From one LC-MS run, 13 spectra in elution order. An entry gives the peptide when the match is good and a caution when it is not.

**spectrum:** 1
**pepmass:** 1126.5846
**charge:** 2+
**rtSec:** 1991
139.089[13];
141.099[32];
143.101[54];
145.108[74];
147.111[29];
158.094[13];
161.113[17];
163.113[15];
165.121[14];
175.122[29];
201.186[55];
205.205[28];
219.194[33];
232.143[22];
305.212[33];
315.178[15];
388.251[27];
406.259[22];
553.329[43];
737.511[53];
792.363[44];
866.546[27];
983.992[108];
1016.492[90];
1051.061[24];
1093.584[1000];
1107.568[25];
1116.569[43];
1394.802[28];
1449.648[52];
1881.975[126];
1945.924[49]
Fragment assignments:
175.122 y1
232.143 y2
737.511 b1
866.546 b2
1394.802 b7
158.094 y1-NH3
315.178 y3-CH4SO
792.363 y7-CH4SO
1449.648 y13-CH4SO
1093.584 prec-CH4SO 2+
1116.569 prec-H2O 2+
305.212 tag ion
Best hit: (itraq8)-K(itraq8)EQLGTEGYQEM(ox)GR selected as M+2
Estimated confidence: leaning, 70%
Next best: something unlisted, doubtful, 30%
Precursor neutral mass: 2251.155 Da (M+2 peak)

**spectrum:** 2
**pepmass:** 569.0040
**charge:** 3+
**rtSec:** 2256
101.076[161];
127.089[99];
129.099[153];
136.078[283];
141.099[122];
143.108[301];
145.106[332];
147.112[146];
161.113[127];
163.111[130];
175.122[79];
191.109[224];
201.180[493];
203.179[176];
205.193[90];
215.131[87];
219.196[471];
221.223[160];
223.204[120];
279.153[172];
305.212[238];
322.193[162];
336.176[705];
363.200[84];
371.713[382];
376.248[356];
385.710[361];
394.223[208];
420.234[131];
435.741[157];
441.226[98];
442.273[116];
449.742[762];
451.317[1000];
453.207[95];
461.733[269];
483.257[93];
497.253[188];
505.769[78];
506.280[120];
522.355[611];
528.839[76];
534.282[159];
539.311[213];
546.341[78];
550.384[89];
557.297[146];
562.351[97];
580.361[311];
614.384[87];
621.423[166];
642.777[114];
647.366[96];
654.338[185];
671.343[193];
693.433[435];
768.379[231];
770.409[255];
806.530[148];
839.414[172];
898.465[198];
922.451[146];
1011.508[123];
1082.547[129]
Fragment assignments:
451.317 y1
580.361 y2
806.530 y4
442.273 b1
557.297 b2
279.153 b2 2+
671.343 b3
336.176 b3 2+
770.409 b4
385.710 b4 2+
898.465 b5
449.742 b5 2+
506.280 b6 2+
562.351 y2-H2O
441.226 b5-NH3 2+
305.212 tag ion
Best hit: (itraq8)-HDNVQILEK(itraq8) selected as M+1
Estimated confidence: confident, 99%
Next best: -
Explained intensity: 35%
Precursor neutral mass: 1703.990 Da (M+1 peak)
Order not fixed by the main ion series: none

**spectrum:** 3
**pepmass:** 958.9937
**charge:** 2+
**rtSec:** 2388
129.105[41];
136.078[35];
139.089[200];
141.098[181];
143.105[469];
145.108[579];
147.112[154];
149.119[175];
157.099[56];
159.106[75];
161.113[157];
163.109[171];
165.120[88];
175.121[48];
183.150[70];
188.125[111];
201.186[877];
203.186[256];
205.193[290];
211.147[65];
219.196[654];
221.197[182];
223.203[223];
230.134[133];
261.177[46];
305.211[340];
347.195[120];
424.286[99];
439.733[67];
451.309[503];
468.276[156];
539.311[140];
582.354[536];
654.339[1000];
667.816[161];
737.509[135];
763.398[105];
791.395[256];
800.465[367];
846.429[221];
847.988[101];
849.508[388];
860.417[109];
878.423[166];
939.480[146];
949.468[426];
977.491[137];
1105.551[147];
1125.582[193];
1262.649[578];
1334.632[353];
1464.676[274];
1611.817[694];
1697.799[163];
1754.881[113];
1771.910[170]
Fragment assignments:
175.121 y1
878.423 y7
1262.649 y11
1464.676 y13
539.311 b2
654.339 b3
860.417 y7-H2O
424.286 a1
949.468 prec-H2O 2+
305.211 tag ion
Best hit: (itraq8)-FSDPSSLQLM(ox)EVSR selected as M+1
Estimated confidence: tentative, 50%
Next best: something unlisted, tentative, 50%
Precursor neutral mass: 1915.973 Da (M+1 peak)

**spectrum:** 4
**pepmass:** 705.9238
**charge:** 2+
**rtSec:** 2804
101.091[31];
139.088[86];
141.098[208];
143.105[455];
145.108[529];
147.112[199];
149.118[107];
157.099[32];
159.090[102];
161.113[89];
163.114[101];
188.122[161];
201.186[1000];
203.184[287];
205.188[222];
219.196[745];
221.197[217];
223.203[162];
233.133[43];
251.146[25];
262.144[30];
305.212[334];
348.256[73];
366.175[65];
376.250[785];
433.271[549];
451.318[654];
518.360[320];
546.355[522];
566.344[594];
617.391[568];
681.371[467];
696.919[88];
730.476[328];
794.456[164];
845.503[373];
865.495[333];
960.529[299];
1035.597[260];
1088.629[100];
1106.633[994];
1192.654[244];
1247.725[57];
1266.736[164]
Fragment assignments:
451.318 y1
566.344 y2
681.371 y3
794.456 y4
865.495 y5
1035.597 y7
376.250 b1
433.271 b2
546.355 b3
617.391 b4
730.476 b5
845.503 b6
960.529 b7
348.256 a1
518.360 a3
696.919 prec-H2O 2+
305.212 tag ion
Best hit: (itraq8)-AGIALN(deam)DK(itraq8)
Estimated confidence: confident, 99%
Next best: -
Explained intensity: 51%
Precursor neutral mass: 1409.833 Da
Order not fixed by the main ion series: none

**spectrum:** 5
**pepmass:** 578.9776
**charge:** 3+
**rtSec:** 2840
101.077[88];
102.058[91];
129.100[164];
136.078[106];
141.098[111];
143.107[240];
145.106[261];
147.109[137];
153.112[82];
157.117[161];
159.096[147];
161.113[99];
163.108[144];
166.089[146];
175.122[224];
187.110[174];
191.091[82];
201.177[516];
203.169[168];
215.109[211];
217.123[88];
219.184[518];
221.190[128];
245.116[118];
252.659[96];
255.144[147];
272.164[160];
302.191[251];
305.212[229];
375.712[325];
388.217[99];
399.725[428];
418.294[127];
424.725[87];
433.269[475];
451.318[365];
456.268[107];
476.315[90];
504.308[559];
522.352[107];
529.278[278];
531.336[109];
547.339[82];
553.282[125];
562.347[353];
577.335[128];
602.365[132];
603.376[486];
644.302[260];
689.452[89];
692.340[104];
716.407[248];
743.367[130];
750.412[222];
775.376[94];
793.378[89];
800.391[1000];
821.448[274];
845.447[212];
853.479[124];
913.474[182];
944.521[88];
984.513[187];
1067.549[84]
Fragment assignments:
175.122 y1
529.278 y4
644.302 y5
743.367 y6
800.391 y7
913.474 y8
984.513 y9
433.269 b1
504.308 b2
603.376 b3
750.412 b4
821.448 b5
255.144 y2-NH3
1067.549 y10-CH4SO
476.315 a2
305.212 tag ion
Best hit: (itraq8)-QAVM(ox)AIGVDEQPR selected as M+1
Estimated confidence: confident, 99%
Next best: -
Explained intensity: 37%
Precursor neutral mass: 1733.911 Da (M+1 peak)
Order not fixed by the main ion series: E10-P12

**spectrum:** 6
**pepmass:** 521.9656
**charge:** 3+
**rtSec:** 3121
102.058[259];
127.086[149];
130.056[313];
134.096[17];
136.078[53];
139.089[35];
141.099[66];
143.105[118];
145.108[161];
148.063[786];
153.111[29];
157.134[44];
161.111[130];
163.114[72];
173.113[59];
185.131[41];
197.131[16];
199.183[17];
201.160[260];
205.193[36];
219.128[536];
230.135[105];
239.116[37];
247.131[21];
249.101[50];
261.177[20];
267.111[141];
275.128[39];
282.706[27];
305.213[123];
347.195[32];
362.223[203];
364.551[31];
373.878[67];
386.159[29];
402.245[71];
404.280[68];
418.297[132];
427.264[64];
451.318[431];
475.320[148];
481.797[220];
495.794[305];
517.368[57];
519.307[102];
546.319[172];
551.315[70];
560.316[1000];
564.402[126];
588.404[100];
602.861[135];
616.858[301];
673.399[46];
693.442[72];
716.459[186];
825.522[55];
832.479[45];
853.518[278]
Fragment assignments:
148.063 y1
475.320 b2
588.404 b3
716.459 b4
853.518 b5
427.264 b5 2+
495.794 b6 2+
560.316 b7 2+
616.858 b8 2+
673.399 b9 2+
551.315 b7-H2O 2+
825.522 a5
305.213 tag ion
Best hit: (itraq8)-GLLQHHEIIAE
Estimated confidence: confident, 98%
Next best: -
Explained intensity: 42%
Precursor neutral mass: 1562.875 Da
Order not fixed by the main ion series: G1-L2

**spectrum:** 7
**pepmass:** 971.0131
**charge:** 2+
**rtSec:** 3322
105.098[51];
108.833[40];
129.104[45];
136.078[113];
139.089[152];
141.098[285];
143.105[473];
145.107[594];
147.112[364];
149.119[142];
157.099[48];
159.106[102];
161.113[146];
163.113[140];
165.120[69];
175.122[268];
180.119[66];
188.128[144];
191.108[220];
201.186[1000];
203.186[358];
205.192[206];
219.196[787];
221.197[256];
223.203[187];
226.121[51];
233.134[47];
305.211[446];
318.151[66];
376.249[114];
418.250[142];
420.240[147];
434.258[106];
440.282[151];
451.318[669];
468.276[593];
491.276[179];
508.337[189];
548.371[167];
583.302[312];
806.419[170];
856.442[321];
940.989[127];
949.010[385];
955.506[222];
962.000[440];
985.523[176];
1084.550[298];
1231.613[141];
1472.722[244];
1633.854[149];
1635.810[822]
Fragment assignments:
451.318 y1
985.523 y6
468.276 b1
856.442 b5
955.506 b6
1084.550 b7
1231.613 b8
440.282 a1
962.000 prec-NH3 2+
136.078 imm Y
305.211 tag ion
Best hit: (itraq8)-YTGTEVEFNGSK(itraq8) selected as M+1
Estimated confidence: confident, 98%
Next best: -
Explained intensity: 27%
Precursor neutral mass: 1940.012 Da (M+1 peak)
Order not fixed by the main ion series: T2-E5, N9-S11

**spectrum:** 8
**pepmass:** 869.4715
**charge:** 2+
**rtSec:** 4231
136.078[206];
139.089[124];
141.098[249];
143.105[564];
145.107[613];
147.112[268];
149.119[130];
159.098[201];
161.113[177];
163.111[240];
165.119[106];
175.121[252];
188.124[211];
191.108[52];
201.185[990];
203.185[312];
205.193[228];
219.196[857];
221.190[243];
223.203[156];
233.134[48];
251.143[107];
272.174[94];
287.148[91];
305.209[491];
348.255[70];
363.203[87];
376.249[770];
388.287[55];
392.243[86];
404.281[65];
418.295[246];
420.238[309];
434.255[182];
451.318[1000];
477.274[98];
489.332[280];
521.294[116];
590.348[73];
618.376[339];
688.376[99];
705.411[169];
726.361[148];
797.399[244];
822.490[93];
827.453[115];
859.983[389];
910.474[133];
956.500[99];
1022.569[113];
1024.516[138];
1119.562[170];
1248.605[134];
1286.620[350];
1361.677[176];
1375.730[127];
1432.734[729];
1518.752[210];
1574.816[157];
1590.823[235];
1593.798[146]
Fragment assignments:
451.318 y1
827.453 y4
956.500 y5
1119.562 y6
1248.605 y7
1361.677 y8
376.249 b1
489.332 b2
618.376 b3
910.474 b5
1024.516 b6
1286.620 b8
348.255 a1
136.078 imm Y
305.209 tag ion
Best hit: (itraq8)-ALEYENFDK(itraq8) selected as M+1
Estimated confidence: confident, 99%
Next best: -
Explained intensity: 30%
Precursor neutral mass: 1736.928 Da (M+1 peak)
Order not fixed by the main ion series: F7-D8

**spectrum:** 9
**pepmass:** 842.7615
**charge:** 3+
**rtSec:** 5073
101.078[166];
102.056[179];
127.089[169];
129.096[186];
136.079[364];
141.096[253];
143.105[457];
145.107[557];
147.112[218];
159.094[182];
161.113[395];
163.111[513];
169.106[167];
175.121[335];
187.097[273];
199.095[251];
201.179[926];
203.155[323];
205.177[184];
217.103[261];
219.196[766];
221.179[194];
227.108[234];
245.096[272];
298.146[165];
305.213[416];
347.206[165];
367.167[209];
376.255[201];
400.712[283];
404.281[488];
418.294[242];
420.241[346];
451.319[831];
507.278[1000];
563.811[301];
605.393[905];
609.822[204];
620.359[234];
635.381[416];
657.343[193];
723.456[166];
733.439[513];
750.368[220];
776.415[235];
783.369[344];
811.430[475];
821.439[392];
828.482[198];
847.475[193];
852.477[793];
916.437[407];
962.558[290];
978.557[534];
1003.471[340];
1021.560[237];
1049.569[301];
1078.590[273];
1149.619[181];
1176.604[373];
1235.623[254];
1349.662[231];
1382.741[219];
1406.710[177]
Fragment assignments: no ion series assigned
Best hit: no confident match
Precursor neutral mass: 2525.263 Da

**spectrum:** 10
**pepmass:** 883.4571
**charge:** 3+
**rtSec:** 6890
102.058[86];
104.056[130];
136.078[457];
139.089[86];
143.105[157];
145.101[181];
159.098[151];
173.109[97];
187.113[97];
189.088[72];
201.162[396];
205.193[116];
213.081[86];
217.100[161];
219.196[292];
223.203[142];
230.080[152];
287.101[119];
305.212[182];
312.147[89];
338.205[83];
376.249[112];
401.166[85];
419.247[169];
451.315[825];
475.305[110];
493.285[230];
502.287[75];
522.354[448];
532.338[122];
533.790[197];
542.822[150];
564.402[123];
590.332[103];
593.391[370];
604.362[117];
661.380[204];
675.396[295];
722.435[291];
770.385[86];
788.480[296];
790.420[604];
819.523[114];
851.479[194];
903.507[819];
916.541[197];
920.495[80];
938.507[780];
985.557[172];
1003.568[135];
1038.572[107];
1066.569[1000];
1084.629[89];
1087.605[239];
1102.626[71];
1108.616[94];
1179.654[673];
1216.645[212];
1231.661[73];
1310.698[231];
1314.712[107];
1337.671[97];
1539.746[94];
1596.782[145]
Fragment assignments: no ion series assigned
Best hit: no reliable match
Precursor neutral mass: 2647.349 Da

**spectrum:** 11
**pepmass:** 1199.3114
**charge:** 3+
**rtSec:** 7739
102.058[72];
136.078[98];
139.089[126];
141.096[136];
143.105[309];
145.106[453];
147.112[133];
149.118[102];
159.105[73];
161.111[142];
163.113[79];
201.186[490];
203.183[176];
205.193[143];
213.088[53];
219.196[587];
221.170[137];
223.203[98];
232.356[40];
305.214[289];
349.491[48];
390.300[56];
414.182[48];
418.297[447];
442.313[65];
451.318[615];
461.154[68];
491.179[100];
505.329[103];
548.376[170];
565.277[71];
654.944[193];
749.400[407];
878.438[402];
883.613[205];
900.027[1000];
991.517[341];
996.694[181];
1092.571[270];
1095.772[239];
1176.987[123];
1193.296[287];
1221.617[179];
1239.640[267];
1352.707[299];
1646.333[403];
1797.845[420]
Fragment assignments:
451.318 y1
883.613 y2
442.313 y2 2+
996.694 y3
1095.772 y4
654.944 y6 2+
900.027 y10 2+
418.297 b1
505.329 b2
749.400 b4
878.438 b5
991.517 b6
1092.571 b7
1239.640 b8
1352.707 b9
1797.845 b14
1221.617 b8-H2O
390.300 a1
1193.296 prec-H2O 3+
213.088 int(DP)
461.154 int(SEDE)
491.179 int(DDPY)
136.078 imm Y
305.214 tag ion
Best hit: (itraq8)-ISEDEITFLTGGDDPYN(deam)DNVVLK(itraq8)K(itraq8)
Estimated confidence: leaning, 75%
Next best: (itraq8)-ISEDEITFLTGGDDPYNDN(deam)VVLK(itraq8)K(itraq8), doubtful, 15%
Precursor neutral mass: 3594.912 Da

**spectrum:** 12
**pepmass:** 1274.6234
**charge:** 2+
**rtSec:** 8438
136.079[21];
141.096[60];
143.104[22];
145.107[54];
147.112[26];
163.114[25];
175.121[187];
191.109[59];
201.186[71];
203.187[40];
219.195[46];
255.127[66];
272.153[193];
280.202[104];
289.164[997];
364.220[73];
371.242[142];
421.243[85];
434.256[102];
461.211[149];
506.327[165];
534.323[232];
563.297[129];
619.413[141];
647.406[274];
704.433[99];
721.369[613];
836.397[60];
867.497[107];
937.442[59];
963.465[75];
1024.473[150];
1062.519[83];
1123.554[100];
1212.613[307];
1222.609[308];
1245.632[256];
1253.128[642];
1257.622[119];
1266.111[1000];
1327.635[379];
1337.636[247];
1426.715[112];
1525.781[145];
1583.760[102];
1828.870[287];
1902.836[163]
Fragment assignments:
175.121 y1
371.242 y3
1062.519 y10
1583.760 y14
434.256 b1
563.297 b2
963.465 b6
Best hit: (itraq8)-EEVGEDNFFLFGATAEDVPR selected as M+2
Estimated confidence: leaning, 80%
Next best: something unlisted, doubtful, 20%
Precursor neutral mass: 2547.232 Da (M+2 peak)

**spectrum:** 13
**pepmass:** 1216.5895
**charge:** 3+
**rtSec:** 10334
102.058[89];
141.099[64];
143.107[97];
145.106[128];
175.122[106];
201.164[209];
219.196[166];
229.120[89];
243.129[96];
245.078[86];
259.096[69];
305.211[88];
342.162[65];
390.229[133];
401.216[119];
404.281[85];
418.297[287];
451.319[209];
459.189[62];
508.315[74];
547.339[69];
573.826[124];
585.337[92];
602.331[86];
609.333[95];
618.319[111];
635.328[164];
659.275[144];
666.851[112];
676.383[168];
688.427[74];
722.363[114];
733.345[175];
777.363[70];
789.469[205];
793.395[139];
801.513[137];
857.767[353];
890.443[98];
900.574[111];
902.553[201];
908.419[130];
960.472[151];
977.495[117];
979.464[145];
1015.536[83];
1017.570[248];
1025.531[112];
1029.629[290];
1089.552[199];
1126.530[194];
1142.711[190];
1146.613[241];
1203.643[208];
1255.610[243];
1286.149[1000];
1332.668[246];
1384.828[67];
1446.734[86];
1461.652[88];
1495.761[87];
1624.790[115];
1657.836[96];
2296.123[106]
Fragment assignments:
175.122 y1
618.319 y5
733.345 y6
960.472 y8
1461.652 y13
418.297 b1
688.427 b4
801.513 b5
900.574 b6
1029.629 b7
1142.711 b8
1384.828 b10
305.211 tag ion
Best hit: (itraq8)-LVGNIVEILEM(ox)NPEDEAEEDGANIDLDSQR
Estimated confidence: fairly confident, 85%
Next best: something unlisted, doubtful, 15%
Explained intensity: 20%
Precursor neutral mass: 3646.747 Da
Order not fixed by the main ion series: V2-N4, L9-E10, M11-A17, E18-A22, N23-I24, L26-Q29

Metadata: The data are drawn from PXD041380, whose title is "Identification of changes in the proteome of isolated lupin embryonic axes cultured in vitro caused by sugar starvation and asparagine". The study's record names Lupinus albus and Lupinus mutabilis. Conditions of this sample: material: embryonic axes; time: 96 h in vitro culture; medium: Heller medium. Peptides were produced with trypsin as the protease. These spectra were measured on Q Exactive.